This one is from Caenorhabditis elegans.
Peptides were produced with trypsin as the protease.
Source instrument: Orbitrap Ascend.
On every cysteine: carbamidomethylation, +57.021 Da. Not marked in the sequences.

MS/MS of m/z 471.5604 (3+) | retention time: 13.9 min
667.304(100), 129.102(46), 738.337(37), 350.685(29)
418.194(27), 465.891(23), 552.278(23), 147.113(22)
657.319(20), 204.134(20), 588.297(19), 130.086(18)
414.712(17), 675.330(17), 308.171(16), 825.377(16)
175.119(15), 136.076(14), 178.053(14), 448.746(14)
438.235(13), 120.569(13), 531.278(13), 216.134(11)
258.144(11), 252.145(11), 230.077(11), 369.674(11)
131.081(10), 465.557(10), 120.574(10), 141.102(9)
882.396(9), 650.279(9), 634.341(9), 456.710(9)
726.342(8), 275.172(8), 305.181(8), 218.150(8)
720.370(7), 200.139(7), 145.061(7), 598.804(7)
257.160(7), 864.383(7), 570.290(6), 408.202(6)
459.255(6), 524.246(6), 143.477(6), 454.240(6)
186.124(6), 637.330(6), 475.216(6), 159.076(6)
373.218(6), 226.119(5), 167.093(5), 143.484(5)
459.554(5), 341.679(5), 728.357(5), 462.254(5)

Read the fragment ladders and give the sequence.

At charge 3+, a precursor m/z of 471.5604 gives a neutral mass of 1411.659 Da.

Starting from water plus a proton (19.018), the y series reads from the C-terminus:
y1 147.113: +128.095 = K
y2 275.172: +128.059 = Q
y3 438.235: +163.063 = Y
y4 552.278: +114.043 = N
y5 667.304: +115.026 = D
y6 738.337: +71.033 = A
y7 825.377: +87.040 = S
y8 882.396: +57.019 = G
Interval from the last y ion to the full peptide (MH+): 530.27 = residues not identified by this step

b-ion ladder, read starting at the N-terminus, from a single proton (1.007):
b2 216.134: +215.127 = a gap that fits K + S (order open)
b4 418.194: +202.060 = a gap that fits A + M, or D + S (order open)
b5 531.278: +113.084 = L/I
b6 588.297: +57.019 = G
b7 675.330: +87.033 = S

That gives [215.127 Da][202.060 Da]LGSADNYQK; these steps do not settle the rest. I and L are not distinguished.

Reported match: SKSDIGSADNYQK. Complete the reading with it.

SK weighs 215.127, for the gap of 215.127.
SD weighs 202.059, for the gap of 202.060.
Whole peptide: calculated 1411.658 Da, measured 1411.659.

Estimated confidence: secure, 99%
Peak labels: y1-H2O 129.10 | y1-NH3 130.09 | int. SA-CO 131.08 | imm(Y) 136.08 | int. GS 145.06 | y1 147.11 | int. SA 159.08 | b2 216.13 | int. DN 230.08 | y2-H2O 257.16 | y2-NH3 258.14 | y2 275.17 | y6^2 369.67 | b4 418.19 | y3 438.24 | parent-H2O^3 465.56 | b5 531.28 | y4 552.28 | b6-H2O 570.29 | b6 588.30 | y5-NH3 650.28 | b7-H2O 657.32 | y5 667.30 | b7 675.33 | b8-H2O 728.36 | y6 738.34 | y7 825.38 | y8-H2O 864.38 | y8 882.40